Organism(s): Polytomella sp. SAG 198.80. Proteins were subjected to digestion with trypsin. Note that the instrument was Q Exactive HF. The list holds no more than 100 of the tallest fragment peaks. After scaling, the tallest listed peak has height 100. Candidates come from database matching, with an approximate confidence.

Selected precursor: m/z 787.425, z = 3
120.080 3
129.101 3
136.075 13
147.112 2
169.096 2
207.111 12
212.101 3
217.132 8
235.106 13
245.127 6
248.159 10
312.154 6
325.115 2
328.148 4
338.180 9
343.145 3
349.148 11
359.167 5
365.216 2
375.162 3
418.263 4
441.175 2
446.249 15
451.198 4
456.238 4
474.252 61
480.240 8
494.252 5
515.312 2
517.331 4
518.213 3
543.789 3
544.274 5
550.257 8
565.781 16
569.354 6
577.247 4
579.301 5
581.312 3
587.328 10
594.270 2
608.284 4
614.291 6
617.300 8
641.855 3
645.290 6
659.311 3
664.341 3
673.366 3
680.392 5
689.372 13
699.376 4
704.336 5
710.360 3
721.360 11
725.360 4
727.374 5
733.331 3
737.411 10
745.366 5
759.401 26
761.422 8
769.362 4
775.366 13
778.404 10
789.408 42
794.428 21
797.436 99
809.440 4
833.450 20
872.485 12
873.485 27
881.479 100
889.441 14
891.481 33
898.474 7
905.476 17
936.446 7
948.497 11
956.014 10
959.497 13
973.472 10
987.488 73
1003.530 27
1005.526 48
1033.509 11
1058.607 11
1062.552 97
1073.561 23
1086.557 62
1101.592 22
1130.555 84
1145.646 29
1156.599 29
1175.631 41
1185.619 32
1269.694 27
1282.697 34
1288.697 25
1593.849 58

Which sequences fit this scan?
STAEEKIDLVVIGGGPGGYVASIK
Estimated confidence: secure, 99%
Other possibilities: none close

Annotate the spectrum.
mz,ion
147.11,y1
418.26,y4
517.33,y5
680.39,y6
737.41,y7
794.43,y8
891.48,y9
446.25,y9++
948.50,y10
1005.53,y11
1062.55,y12
1175.63,y13
518.21,b5
987.49,b9
494.25,b9++
1086.56,b10
543.79,b10++
1185.62,b11
129.10,y1-H2O
873.49,y9-H2O
959.50,a9
212.10,internal GGP
375.16,internal PGGY
136.08,Y immonium

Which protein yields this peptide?
Dihydrolipoyl dehydrogenase (PPAR00522_LOCUS5763, A0A6U0UY25, Polytomella parva), residues 34 to 57.

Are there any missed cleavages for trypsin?
The enzyme failed to cut after K6, giving a count of 1.